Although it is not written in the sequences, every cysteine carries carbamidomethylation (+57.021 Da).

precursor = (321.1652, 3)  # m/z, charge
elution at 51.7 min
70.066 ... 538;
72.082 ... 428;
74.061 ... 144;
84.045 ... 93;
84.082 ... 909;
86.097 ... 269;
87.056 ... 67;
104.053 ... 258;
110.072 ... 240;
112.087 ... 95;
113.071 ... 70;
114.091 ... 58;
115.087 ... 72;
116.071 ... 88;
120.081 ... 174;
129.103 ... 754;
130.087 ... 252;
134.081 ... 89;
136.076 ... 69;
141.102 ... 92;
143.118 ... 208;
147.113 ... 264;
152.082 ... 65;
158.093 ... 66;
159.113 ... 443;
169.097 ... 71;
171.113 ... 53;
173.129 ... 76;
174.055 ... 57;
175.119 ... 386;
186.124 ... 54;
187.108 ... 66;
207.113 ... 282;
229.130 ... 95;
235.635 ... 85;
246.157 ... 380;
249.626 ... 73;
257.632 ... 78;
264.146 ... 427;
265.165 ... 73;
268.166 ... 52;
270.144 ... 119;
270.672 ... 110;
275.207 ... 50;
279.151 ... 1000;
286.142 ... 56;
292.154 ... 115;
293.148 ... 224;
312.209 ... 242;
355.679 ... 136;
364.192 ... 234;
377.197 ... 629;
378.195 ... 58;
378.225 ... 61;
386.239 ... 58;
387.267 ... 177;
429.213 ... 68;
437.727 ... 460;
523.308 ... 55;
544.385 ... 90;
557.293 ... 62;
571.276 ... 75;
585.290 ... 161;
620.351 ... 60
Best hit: SFRGHMAR
Assignment confidence: near certain, 99%
Could also be: n/a
Error: +2.7 ppm | Bonds covered: 7 of 7 | Source protein: Neurogranin (NRGN, Q92686) | Position in protein: 36-43 | Measured neutral mass: 960.474 Da
Fragment matches:
mz,ion
175.119,y1
246.157,y2
377.197,y3
257.632,y4^2+
571.276,y5
286.142,y5^2+
364.192,y6^2+
437.727,y7^2+
292.154,y7^3+
585.290,b5
293.148,b5^2+
158.093,y1-17
229.130,y2-17
355.679,y6-17^2+
429.213,y7-17^2+
207.113,a2
557.293,a5
104.053,imm(M)
110.072,imm(H)
112.087,imm(R-17)
120.081,imm(F)

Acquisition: This one is from Homo sapiens. Sample conditions: material: glioblastoma cell line cells. The technique used to fragment the peptides was HCD.